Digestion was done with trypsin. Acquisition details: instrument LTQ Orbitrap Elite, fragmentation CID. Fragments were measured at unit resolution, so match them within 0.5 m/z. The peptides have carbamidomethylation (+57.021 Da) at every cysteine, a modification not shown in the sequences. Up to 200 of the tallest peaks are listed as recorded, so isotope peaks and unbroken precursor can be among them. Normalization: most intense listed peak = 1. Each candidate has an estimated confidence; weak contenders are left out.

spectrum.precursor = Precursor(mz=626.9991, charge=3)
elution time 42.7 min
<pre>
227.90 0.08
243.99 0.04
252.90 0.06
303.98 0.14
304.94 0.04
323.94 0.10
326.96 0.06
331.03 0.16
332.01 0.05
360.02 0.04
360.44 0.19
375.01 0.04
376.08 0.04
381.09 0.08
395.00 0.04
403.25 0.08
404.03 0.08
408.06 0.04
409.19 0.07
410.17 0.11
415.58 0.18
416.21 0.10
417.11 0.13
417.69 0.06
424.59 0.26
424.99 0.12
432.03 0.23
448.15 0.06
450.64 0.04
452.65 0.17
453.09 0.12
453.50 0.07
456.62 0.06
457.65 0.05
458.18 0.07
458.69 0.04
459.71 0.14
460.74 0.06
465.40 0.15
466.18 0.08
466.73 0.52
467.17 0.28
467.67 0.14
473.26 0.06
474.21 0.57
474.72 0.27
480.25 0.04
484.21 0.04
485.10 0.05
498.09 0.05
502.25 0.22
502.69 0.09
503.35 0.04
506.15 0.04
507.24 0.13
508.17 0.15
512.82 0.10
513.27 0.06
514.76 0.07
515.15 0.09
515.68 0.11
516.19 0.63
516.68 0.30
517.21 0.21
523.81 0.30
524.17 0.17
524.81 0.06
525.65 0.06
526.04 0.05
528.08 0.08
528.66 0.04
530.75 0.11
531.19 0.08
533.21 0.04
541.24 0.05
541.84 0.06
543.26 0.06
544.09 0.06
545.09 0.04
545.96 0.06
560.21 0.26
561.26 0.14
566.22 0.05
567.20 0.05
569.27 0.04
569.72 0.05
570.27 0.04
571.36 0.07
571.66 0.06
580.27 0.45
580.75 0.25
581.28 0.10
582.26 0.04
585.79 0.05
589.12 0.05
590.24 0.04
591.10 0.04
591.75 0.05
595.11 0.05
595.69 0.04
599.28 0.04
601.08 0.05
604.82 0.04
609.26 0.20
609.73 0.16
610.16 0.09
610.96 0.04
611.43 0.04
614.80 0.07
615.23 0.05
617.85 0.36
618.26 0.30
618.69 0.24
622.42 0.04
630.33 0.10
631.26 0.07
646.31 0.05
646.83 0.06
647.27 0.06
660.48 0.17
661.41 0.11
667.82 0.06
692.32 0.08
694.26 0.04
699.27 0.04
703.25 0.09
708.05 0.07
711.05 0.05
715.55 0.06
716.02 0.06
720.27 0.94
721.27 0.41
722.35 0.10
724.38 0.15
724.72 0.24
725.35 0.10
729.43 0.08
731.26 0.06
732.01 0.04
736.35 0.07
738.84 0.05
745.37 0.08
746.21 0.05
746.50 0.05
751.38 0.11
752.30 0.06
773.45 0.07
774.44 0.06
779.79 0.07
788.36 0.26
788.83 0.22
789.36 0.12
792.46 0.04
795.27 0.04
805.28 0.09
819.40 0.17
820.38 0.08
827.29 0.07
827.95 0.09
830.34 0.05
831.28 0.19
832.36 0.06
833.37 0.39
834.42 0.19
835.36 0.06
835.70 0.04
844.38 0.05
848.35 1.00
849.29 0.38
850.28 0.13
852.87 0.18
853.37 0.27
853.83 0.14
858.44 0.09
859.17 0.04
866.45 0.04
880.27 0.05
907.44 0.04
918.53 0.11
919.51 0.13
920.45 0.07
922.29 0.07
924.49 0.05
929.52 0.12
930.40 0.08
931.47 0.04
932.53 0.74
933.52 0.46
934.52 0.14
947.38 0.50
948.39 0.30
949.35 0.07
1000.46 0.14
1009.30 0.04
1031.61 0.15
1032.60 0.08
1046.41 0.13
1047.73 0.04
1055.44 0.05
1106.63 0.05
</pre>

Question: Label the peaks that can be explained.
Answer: {"417.11": "b8^2", "466.73": "b9^2", "474.21": "y7^2", "516.19": "b10^2", "523.81": "y8^2", "560.21": "y4", "580.27": "y9^2 or b11^2", "660.48": "b12^2", "692.32": "a7", "703.25": "y5-NH3", "720.27": "y5", "721.27": "y5 M+1", "724.38": "b13^2", "788.36": "b14^2", "831.28": "y6-NH3", "832.36": "y6-NH3 M+1", "833.37": "b8 or y14^2", "848.35": "y6", "849.29": "y6 M+1", "852.87": "b15^2", "932.53": "b9", "933.52": "b9 M+1", "947.38": "y7", "948.39": "y7 M+1", "1031.61": "b10", "1032.60": "b10 M+1", "1046.41": "y8"}

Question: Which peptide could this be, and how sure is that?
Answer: ITHIPTGIVVQCQQER (confidence 99%)

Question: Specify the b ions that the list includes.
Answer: b8, b9, b10, b12, b13, b14 and b15.

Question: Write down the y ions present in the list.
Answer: y4, y5, y6, y7 and y8.